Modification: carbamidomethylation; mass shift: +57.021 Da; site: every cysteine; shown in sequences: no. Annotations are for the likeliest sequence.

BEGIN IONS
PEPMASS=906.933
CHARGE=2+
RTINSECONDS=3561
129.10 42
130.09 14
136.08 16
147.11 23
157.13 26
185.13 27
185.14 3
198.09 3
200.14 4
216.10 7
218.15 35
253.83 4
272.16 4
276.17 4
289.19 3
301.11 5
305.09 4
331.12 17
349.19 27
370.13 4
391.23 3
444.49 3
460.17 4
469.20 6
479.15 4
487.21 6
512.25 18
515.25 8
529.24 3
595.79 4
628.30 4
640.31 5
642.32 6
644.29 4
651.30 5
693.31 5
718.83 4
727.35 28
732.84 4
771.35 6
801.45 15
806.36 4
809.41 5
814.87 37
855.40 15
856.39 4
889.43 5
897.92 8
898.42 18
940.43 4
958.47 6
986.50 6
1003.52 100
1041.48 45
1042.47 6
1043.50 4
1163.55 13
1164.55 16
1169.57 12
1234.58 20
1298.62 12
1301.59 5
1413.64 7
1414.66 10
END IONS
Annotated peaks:
| m/z | ion |
|---|---|
| 147.11 | y_1 +K |
| 218.15 | y_2 +A |
| 349.19 | y_3 +M |
| 512.25 | y_4 +Y |
| 640.31 | y_5 +Q |
| 727.35 | y_6 +S |
| 855.40 | y_7 +Q |
| 1041.48 | y_8 +W |
| 1169.57 | y_9 +K |
| 1298.62 | y_10 +E |
| 1413.64 | y_11 +D |
| 771.35 | y_12^2 +Q |
| 814.87 | y_13^2 +S |
| 185.13 | b_2 +AL |
| 272.16 | b_3 +S |
| 515.25 | b_5 +QD |
| 644.29 | b_6 +E |
| 958.47 | b_8 +KW |
| 651.30 | b_11^2 +QSQ |
| 732.84 | b_12^2 +Y |
| 129.10 | y_1-H2O |
| 130.09 | y_1-NH3 |
| 200.14 | y_2-H2O |
| 806.36 | y_13-NH3^2 |
| 642.32 | b_11-H2O^2 |
| 157.13 | a_2 |
| 897.92 | parent-H2O^2 |
| 898.42 | parent-NH3^2 |
| 198.09 | internal SQ-H2O |
| 216.10 | internal SQ |
| 331.12 | internal SQD |
| 460.17 | internal SQDE |
| 136.08 | immonium Y |
Call: ALSQDEKWQSQYMAK
Certainty: 0.99
Elemental formula: C79H121N21O26S | Intensity explained: 64% | Backbone bonds with an ion: 13 of 14 | From protein: NIPSNAP domain-containing protein (NEMVEDRAFT_v1g186249, A7S6D8) | Organism: Nematostella vectensis

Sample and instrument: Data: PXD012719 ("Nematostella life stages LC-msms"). The sample was prepared from Nematostella vectensis. Cleaved with trypsin. The instrument was Q Exactive, and the fragmentation method was HCD.